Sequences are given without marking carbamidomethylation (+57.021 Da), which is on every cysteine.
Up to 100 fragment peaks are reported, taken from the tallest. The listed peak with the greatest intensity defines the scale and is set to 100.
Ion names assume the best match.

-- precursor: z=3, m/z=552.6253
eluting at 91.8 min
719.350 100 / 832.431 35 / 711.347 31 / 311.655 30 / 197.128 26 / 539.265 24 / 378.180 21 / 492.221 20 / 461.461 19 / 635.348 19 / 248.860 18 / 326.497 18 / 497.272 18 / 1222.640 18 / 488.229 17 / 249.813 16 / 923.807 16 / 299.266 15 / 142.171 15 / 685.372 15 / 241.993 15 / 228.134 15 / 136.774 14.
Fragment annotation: b2+ 197.128 | internal IN 228.134 | y3+ 378.180 | y4+ 492.221 | internal PNTAL 497.272 | b5+ 539.265 | b7+ 711.347 | y7+ 719.350 | y8+ 832.431
Peptide: PVMPNTALIGGINCAK (prob. 0.90)
Molecular formula: C71H122N20O21S2; Backbone bonds with an ion: 7 of 15; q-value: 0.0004; Measured neutral mass: 1654.854 Da; Order not shown by the fragments: P1-V2, M3-N5, T6-A7, G10-I12, C14-K16

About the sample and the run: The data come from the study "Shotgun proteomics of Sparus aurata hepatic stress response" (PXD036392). The sample was sourced from Sparus aurata. Experimental condition: material: liver; trial: net handling; time: 45 days. Digestion enzyme: trypsin. Measurements were performed with Q Exactive as the instrument.